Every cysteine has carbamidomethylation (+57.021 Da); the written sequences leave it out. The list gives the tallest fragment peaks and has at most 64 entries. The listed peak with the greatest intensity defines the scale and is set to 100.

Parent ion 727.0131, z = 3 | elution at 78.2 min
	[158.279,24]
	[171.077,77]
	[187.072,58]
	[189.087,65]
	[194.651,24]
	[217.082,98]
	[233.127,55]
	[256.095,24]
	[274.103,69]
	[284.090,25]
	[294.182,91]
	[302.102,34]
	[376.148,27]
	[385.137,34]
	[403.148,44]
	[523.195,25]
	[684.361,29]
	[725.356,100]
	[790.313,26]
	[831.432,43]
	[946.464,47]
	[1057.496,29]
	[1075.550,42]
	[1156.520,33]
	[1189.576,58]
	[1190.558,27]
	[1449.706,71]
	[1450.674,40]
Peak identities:
y2	294.18
y6	684.36
y7	831.43
y8	946.46
y10	1189.58
y12	1449.71
y12^2+	725.36
b2	217.08
b3	274.10
b4	403.15
b3-H2O	256.10
b4-H2O	385.14
a2	189.09
internal GE	187.07
internal DPY	376.15
Rank 1: TDGEIVDPYDKDFSGFVFK - 0.99
Formula: C101H143N21O33
Mass error: +0.8 ppm
Bond coverage: 9 of 18
Protein: Peptide chain release factor 3 (prfC, Q04M39)
Observed mass: 2178.017 Da

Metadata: Species in the dataset: Streptococcus pneumoniae TIGR4 and Streptococcus pneumoniae D39. Cell lysates of Streptococcus pneumoniae strains TIGR4, a TIGR4 prp deletion mutant and D39 were fractionated by size-exclusion chromatography to identify an unknown protease. Protein bands from SDS-PAGE of the collected fractions were excised and identified by LC-MS/MS. Recorded for this sample: strain: D39; genotype: wild type; material: cell lysate; extract: size-exclusion fractions 4-5, >10 kDa, SDS-PAGE band. Digestion: trypsin. Acquired on Q Exactive HF.